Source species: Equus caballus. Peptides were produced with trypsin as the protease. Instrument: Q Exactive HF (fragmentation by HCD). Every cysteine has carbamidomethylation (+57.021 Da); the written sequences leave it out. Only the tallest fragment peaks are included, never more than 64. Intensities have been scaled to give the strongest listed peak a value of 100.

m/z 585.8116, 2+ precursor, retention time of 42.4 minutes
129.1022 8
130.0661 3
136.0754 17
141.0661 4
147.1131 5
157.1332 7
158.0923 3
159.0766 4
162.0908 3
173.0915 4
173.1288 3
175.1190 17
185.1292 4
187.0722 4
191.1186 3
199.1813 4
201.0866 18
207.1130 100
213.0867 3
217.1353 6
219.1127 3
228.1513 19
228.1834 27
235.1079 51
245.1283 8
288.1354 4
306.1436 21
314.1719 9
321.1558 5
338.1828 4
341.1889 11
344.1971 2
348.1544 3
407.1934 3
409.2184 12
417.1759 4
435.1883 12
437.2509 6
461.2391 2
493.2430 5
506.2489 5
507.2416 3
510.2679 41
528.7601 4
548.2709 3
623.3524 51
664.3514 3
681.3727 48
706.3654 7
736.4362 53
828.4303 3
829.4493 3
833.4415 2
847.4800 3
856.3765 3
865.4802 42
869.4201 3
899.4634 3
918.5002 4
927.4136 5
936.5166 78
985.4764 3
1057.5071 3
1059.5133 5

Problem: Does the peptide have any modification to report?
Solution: No modification to report.

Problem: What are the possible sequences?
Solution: SFAELITSFR (0.99)

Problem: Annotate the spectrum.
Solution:
175.1190: y(1) +R
409.2184: y(3) +SF
510.2679: y(4) +T
623.3524: y(5) +I
736.4362: y(6) +L
865.4802: y(7) +E
936.5166: y(8) +A
235.1079: b(2) +SF
306.1436: b(3) +A
435.1883: b(4) +E
548.2709: b(5) +L
158.0923: y(1)-NH3
493.2430: y(4)-NH3
918.5002: y(8)-H2O
288.1354: b(3)-H2O
417.1759: b(4)-H2O
207.1130: a(2)
407.1934: a(4)
173.0915: internal-AE-CO
191.1186: internal-FA-CO
201.0866: internal-AE
219.1127: internal-FA
314.1719: internal-AEL
348.1544: internal-FAE
461.2391: internal-FAEL

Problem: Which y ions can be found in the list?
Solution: y1, y3, y4, y5, y6, y7 and y8.